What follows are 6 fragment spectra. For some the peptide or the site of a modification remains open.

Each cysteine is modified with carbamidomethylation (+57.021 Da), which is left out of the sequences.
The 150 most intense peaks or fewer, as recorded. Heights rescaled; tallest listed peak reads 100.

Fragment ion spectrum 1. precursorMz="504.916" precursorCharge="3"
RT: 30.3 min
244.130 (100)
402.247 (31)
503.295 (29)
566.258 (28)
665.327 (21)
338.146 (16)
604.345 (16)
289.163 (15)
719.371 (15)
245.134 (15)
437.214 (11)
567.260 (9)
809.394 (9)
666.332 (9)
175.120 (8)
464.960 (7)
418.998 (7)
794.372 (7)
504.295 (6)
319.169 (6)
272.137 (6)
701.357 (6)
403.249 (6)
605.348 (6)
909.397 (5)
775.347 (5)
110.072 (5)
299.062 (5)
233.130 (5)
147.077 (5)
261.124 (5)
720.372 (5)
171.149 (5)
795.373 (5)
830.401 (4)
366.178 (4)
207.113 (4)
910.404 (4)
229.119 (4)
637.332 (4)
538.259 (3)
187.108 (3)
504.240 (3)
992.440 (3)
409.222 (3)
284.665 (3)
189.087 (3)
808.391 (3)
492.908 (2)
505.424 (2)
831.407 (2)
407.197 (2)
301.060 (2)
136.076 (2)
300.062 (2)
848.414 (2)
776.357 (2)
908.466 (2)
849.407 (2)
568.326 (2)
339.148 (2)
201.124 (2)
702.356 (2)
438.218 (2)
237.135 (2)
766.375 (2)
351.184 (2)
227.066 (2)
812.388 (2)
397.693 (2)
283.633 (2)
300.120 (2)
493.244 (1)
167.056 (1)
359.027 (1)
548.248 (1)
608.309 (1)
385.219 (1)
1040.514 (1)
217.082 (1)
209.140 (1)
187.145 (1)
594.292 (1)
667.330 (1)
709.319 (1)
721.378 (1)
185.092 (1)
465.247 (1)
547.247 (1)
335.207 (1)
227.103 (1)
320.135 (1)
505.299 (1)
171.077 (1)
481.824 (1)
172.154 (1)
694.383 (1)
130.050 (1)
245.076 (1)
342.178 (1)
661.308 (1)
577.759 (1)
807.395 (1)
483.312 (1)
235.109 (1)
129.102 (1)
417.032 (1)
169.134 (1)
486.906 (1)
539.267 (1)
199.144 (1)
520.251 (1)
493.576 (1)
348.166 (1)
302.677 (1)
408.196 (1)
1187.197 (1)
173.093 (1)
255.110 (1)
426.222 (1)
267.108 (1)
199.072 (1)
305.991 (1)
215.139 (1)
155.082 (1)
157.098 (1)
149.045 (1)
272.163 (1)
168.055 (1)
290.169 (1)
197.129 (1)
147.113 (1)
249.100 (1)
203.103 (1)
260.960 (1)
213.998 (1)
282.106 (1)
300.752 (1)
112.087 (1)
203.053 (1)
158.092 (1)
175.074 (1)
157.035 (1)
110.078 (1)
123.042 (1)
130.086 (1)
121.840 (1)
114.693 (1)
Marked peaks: 175.12 is y1 +R, 289.16 is y2 +N, 402.25 is y3 +L, 503.30 is y4 +T, 604.35 is y5 +T, 302.68 is y5^2, 719.37 is y6 +D, 848.41 is y7 +E, 338.15 is b3 +AEH, 437.21 is b4 +V, 566.26 is b5 +E, 283.63 is b5^2, 665.33 is b6 +V, 794.37 is b7 +E, 397.69 is b7^2, 909.40 is b8 +D, 158.09 is y1-NH3, 272.14 is y2-NH3, 385.22 is y3-NH3, 701.36 is y6-H2O, 351.18 is y6-H2O^2, 830.40 is y7-H2O, 320.14 is b3-H2O, 548.25 is b5-H2O, 992.44 is b9-H2O, 547.25 is b10-H2O^2, 173.09 is a2, 409.22 is a4, 637.33 is a6, 766.38 is a7, 185.09 is int(TT-H2O), 187.15 is int(TL-CO), 189.09 is int(DT-CO), 197.13 is int(TL-H2O), 199.07 is int(DT-H2O), 201.12 is int(VE-CO), 203.10 is int(TT), 209.14 is int(HV-CO), 215.14 is int(TL), 217.08 is int(DT), 227.07 is int(ED-H2O), 229.12 is int(VE), 237.14 is int(HV), 245.08 is int(ED), 249.10 is int(EH-H2O), 267.11 is int(EH), 348.17 is int(EHV-H2O), 366.18 is int(EHV), 465.25 is int(HVEV), 110.07 is immonium H, 112.09 is immonium R-NH3, 290.17 is y2 M+1, 339.15 is b3 M+1, 403.25 is y3 M+1, 438.22 is b4 M+1, 504.30 is y4 M+1, 505.30 is y4 M+2, 567.26 is b5 M+1, 605.35 is y5 M+1, 666.33 is b6 M+1, 667.33 is b6 M+2, 702.36 is y6-H2O M+1, 720.37 is y6 M+1, 721.38 is y6 M+2, 795.37 is b7 M+1, 831.41 is y7-H2O M+1, 910.40 is b8 M+1
ID: AEHVEVEDTTLNR
Reliability: secure
PTMs: none | Molecular formula: C62H101N19O25 | Intensity explained: 56% | Bonds covered: 10 of 12 | Organism: Homo sapiens

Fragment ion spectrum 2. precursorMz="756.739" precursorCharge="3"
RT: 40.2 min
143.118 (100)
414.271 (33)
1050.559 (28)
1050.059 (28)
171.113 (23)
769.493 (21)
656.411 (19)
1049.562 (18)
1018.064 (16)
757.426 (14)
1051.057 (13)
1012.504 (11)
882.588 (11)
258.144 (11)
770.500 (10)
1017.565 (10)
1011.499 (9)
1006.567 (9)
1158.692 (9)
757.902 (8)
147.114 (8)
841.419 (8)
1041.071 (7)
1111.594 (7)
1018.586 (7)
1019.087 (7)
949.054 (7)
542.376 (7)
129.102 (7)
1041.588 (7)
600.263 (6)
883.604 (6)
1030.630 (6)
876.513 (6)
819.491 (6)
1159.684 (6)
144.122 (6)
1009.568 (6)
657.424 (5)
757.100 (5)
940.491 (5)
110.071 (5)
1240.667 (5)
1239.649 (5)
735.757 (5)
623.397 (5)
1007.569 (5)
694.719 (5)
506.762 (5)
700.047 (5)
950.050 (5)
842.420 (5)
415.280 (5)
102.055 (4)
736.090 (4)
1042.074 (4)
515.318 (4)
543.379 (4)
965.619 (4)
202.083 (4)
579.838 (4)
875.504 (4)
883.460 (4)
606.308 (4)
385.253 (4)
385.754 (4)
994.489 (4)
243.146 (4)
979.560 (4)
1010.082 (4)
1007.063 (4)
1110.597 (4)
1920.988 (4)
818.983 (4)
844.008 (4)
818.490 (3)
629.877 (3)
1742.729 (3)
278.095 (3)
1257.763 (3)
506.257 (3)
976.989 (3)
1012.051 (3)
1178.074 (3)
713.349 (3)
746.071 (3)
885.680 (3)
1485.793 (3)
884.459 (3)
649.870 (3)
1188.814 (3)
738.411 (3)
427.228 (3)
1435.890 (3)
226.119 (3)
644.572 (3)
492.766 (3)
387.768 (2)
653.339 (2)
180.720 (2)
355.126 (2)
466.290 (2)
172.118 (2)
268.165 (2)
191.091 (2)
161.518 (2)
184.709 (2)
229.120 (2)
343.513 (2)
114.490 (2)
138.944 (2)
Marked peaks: 147.11 is y1 +K, 414.27 is y4 +PGL, 542.38 is y5 +K, 656.41 is y6 +N, 769.49 is y7 +L, 385.25 is y7^2, 882.59 is y8 +I, 515.32 is y9^2 +M[+15.9949], 579.84 is y10^2 +E, 875.50 is y15^2, 1049.56 is y18^2 +SNF, 700.05 is y18^3, 171.11 is b2 +GI, 258.14 is b3 +S, 883.46 is b8, 1011.50 is b9 +Q, 506.26 is b9^2, 1110.60 is b10 +V, 129.10 is y1-H2O, 965.62 is y9-CH4SO, 940.49 is y16-NH3^2, 1017.57 is y18-CH4SO^2, 1041.07 is y18-NH3^2, 994.49 is b9-NH3, 143.12 is a2, 202.08 is int(SN), 229.12 is int(VE), 243.15 is int(NK), 268.17 is int(PGL), 102.06 is immonium E, 110.07 is immonium H, 144.12 is a2 M+1, 172.12 is b2 M+1, 385.75 is y7^2 M+1, 543.38 is y5 M+1, 770.50 is y7 M+1, 884.46 is b8 M+1, 1012.50 is b9 M+1, 1018.06 is y18-CH4SO^2 M+1, 1050.06 is y18^2 M+1, 1050.56 is y18^2 M+2, 1051.06 is y18^2 M+3
ID: GISNFNHLQVEM[+15.9949]ILNKPGLK
Reliability: probable
PTMs: oxidation on M12 | Molecular formula: C101H166N28O29S | Intensity explained: 61% | Bonds covered: 13 of 19 | Organism: Homo sapiens

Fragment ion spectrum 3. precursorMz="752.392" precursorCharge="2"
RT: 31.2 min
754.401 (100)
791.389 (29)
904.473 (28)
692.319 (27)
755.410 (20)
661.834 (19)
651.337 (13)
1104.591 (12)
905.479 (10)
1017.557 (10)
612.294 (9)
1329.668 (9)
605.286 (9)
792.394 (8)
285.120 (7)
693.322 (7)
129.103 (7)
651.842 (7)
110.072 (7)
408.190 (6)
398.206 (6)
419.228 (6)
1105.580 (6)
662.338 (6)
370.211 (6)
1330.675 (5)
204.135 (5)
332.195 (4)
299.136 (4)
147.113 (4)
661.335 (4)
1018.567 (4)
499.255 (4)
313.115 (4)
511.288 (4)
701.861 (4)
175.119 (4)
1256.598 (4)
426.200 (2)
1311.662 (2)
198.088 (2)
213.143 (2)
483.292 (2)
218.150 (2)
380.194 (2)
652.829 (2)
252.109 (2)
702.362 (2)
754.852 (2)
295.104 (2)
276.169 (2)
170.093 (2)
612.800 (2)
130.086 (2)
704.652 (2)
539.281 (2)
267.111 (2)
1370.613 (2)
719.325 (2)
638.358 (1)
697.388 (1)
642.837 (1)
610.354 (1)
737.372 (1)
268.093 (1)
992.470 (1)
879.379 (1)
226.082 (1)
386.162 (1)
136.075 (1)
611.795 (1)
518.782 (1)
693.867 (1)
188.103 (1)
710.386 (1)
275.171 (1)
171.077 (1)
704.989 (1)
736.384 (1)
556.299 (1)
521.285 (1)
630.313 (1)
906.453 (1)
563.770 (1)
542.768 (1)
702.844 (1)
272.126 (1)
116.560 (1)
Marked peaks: 147.11 is y1 +K, 204.14 is y2 +G, 275.17 is y3 +A, 332.20 is y4 +G, 419.23 is y5 +S, 605.29 is y7 +GE, 692.32 is y8 +S, 791.39 is y9 +V, 904.47 is y10 +I, 1017.56 is y11 +I, 1104.59 is y12 +S, 129.10 is y1-H2O, 130.09 is y1-NH3, 1329.67 is y14-H2O, 693.32 is y8 M+1, 792.39 is y9 M+1, 905.48 is y10 M+1, 1018.57 is y11 M+1, 1330.68 is y14-H2O M+1
ID: RN[+0.9840]QSIIVSGESGAGK
Reliability: favoured
Other contenders: RNQ[+0.9840]SIIVSGESGAGK (outside chance)
The fragments leave the site open.

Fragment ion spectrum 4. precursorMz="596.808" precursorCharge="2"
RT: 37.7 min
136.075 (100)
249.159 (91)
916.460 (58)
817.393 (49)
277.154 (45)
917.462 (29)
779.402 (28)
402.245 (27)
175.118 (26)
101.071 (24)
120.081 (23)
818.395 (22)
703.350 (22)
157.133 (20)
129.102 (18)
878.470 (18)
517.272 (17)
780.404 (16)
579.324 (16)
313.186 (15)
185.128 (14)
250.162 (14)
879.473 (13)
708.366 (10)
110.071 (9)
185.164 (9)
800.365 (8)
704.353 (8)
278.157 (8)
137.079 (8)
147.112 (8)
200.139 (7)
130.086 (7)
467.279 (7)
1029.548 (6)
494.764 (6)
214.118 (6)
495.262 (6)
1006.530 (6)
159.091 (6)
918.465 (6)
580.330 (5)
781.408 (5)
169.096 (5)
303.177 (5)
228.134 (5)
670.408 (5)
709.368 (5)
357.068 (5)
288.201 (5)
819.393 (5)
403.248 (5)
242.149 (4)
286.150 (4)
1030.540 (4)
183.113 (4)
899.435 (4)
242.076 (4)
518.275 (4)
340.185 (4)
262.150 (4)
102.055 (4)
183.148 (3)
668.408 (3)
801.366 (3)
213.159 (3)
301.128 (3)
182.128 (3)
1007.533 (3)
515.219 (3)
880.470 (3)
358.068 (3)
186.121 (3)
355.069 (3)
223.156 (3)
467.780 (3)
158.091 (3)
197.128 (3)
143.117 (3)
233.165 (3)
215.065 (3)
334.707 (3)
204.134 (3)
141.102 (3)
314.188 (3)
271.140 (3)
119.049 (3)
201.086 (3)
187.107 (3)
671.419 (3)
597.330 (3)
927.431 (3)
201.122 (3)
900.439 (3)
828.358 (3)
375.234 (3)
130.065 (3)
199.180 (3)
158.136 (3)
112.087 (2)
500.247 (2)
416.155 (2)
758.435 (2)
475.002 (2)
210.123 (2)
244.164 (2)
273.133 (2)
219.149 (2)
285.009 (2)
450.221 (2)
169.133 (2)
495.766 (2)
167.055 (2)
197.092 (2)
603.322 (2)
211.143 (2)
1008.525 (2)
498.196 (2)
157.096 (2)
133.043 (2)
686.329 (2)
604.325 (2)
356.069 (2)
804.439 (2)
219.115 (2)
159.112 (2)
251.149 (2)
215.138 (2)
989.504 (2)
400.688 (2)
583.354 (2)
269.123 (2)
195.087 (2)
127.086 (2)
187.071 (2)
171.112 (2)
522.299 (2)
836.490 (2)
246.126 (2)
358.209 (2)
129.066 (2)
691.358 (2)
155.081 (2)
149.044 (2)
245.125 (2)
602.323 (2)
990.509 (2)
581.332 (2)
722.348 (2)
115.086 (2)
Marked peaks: 175.12 is y1 +R, 303.18 is y2 +Q, 402.25 is y3 +V, 517.27 is y4 +D, 703.35 is y5 +W, 817.39 is y6 +N, 916.46 is y7 +V, 1029.55 is y8 +L, 277.15 is b2 +YL, 158.09 is y1-NH3, 286.15 is y2-NH3, 500.25 is y4-NH3, 686.33 is y5-NH3, 800.37 is y6-NH3, 400.69 is y6-NH3^2, 899.44 is y7-NH3, 450.22 is y7-NH3^2, 358.21 is b3-H2O, 249.16 is a2, 185.16 is int(LV-CO), 200.14 is int(VQ-CO), 213.16 is int(LV), 214.12 is int(VN), 228.13 is int(VQ), 273.13 is int(NW-CO), 301.13 is int(NW), 416.16 is int(NWD), 101.07 is immonium Q, 112.09 is immonium R-NH3, 136.08 is immonium Y, 159.09 is immonium W, 137.08 is immonium Y M+1, 250.16 is a2 M+1, 278.16 is b2 M+1, 403.25 is y3 M+1, 518.28 is y4 M+1, 704.35 is y5 M+1, 801.37 is y6-NH3 M+1, 818.40 is y6 M+1, 819.39 is y6 M+2, 900.44 is y7-NH3 M+1, 917.46 is y7 M+1, 918.47 is y7 M+2
ID: YLVNWDVQR
Reliability: secure
PTMs: none | Molecular formula: C55H81N15O15 | Intensity explained: 58% | Bonds covered: 8 of 8 | Organism: Homo sapiens

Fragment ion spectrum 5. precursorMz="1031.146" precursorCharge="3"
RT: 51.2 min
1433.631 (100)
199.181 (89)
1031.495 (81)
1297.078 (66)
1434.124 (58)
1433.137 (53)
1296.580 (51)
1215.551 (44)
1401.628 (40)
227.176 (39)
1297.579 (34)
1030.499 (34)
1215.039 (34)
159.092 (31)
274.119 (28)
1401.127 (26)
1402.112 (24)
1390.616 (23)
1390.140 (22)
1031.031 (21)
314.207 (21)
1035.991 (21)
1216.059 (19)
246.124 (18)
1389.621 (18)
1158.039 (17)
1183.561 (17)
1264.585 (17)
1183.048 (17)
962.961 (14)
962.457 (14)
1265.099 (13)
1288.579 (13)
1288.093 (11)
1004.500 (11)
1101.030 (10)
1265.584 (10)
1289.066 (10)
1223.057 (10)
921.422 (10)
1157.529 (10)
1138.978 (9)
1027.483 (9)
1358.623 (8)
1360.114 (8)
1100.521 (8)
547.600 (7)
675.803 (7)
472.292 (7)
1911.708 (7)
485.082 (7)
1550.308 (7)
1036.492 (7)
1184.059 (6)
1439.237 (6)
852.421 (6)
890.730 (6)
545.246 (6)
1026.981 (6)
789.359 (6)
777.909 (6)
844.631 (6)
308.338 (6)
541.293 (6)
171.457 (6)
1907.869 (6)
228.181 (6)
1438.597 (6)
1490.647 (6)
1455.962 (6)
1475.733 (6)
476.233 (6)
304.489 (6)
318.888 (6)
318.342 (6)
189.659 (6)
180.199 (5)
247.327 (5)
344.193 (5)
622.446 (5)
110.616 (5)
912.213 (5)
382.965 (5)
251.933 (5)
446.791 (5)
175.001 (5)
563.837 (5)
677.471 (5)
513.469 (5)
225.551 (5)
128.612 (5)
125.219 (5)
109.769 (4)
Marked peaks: 789.36 is y7, 852.42 is y15^2, 962.46 is y17^2 +GY, 1035.99 is y18^2 +F, 1100.52 is y19^2 +E, 1157.53 is y20^2 +N, 1215.04 is y21^2 +D, 1296.58 is y22^2 +Y, 1389.62 is y23^2 +W, 1433.14 is y24^2 +S, 227.18 is b2 +LI, 314.21 is b3 +S, 1026.98 is y18-H2O^2, 1027.48 is y18-NH3^2, 1183.05 is y21-CH4SO^2, 1264.59 is y22-CH4SO^2, 1401.13 is y24-CH4SO^2, 199.18 is a2, 246.12 is int(SW-CO), 274.12 is int(SW), 159.09 is immonium W, 228.18 is b2 M+1, 962.96 is y17^2 M+1, 1036.49 is y18^2 M+1, 1101.03 is y19^2 M+1, 1158.04 is y20^2 M+1, 1215.55 is y21^2 M+1, 1216.06 is y21^2 M+2, 1297.08 is y22^2 M+1, 1297.58 is y22^2 M+2, 1401.63 is y24-CH4SO^2 M+1, 1433.63 is y24^2 M+1, 1434.12 is y24^2 M+2
ID: LISWYDNEFGYSNRVVDLMAHM[+15.9949]ASKE
Reliability: probable
PTMs: oxidation on M22 | Molecular formula: C137H203N35O43S2 | Intensity explained: 62% | Bonds covered: 10 of 25 | Organism: Homo sapiens

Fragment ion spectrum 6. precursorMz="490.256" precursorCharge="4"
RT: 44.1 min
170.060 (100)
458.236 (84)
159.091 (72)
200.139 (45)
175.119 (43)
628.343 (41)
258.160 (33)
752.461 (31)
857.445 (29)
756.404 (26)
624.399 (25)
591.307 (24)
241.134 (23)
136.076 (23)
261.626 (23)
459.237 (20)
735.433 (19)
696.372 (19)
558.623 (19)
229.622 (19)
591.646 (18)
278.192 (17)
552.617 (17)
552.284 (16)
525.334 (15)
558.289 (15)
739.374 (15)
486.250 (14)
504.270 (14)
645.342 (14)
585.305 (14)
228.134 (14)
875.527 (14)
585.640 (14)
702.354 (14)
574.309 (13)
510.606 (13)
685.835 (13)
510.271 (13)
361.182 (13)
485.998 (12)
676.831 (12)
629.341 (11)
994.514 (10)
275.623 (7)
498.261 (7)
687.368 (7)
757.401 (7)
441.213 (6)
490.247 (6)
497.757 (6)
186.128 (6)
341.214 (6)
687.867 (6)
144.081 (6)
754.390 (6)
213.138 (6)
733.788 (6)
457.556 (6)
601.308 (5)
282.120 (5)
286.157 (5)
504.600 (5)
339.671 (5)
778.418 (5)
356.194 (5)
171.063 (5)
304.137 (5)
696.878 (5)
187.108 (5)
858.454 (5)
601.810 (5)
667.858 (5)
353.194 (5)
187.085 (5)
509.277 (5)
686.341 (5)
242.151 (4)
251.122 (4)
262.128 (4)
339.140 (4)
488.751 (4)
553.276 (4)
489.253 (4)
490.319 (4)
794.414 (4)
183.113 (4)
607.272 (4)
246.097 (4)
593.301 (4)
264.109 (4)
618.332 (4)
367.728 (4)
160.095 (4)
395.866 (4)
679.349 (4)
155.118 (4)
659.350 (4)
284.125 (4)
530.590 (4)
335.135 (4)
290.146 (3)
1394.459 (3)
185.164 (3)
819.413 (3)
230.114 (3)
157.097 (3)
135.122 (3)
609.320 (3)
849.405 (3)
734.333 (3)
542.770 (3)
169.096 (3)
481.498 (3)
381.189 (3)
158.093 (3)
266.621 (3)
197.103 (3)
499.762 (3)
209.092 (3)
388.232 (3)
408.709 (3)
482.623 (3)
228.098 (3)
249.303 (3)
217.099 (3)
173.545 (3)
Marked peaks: 175.12 is y1 +R, 290.15 is y2 +D, 361.18 is y3 +A, 458.24 is y4 +P, 229.62 is y4^2, 628.34 is y6 +GL, 756.40 is y7 +Q, 857.45 is y8 +T, 994.51 is y9 +H, 497.76 is y9^2, 618.33 is y11^2 +LQ, 667.86 is y12^2 +V, 696.37 is y13^2 +G, 510.27 is y14^3 +H, 558.29 is y16^3 +GS, 591.31 is y17^3 +V, 286.16 is b2 +WV, 158.09 is y1-NH3, 441.21 is y4-NH3, 739.37 is y7-NH3, 553.28 is y10-NH3^2, 609.32 is y11-H2O^2, 659.35 is y12-NH3^2, 687.37 is y13-H2O^2, 542.77 is b10-NH3^2, 593.30 is b11-NH3^2, 685.84 is b13-NH3^2, 258.16 is a2, 486.00 is parent-NH3^4, 157.10 is int(VG), 169.10 is int(PA), 230.11 is int(TQ), 242.15 is int(LQ), 264.11 is int(GSH-H2O), 282.12 is int(GSH), 284.13 is int(PAD), 339.14 is int(GSHG), 381.19 is int(VGSH), 159.09 is immonium W, 160.10 is immonium W M+1, 459.24 is y4 M+1, 486.25 is parent-NH3^4 M+1, 498.26 is y9^2 M+1, 510.61 is y14^3 M+1, 558.62 is y16^3 M+1, 591.65 is y17^3 M+1, 629.34 is y6 M+1, 686.34 is b13-NH3^2 M+1, 687.87 is y13-H2O^2 M+1, 696.88 is y13^2 M+1, 757.40 is y7 M+1, 858.45 is y8 M+1
ID: WVGSHGVLQHTQGLPADR
Reliability: secure
PTMs: none | Molecular formula: C86H132N28O25 | Intensity explained: 50% | Bonds covered: 14 of 17 | Organism: Homo sapiens

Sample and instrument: Derived from Homo sapiens. Fragmented by HCD.